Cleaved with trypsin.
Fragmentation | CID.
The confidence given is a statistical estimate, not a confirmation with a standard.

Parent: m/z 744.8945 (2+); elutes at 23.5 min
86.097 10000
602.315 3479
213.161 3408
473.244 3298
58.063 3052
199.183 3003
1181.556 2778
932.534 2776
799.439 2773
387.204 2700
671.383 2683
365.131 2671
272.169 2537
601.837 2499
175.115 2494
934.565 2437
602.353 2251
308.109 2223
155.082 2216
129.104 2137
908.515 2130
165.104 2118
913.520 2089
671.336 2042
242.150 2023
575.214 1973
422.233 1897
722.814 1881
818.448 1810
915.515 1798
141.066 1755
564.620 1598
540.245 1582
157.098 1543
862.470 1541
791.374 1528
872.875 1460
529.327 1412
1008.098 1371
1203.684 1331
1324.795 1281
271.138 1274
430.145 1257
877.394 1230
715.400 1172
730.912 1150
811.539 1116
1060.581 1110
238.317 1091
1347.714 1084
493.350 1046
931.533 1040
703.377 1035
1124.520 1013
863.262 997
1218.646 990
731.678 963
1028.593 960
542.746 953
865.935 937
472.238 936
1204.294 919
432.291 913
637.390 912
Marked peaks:
272.169  y2 +PR
473.244  y4 +NS
671.383  y6 +VV
818.448  y7 +F
931.533  y8 +I
1060.581  y9 +E
1218.646  y11 +TG
271.138  b3 +(+43.01)-VGA
671.336  b7
913.520  y8-H2O
540.245  b6-H2O
86.097  immonium L/I
Peptide call: (+43.01)-VGATGEIFVVNSPR - 80%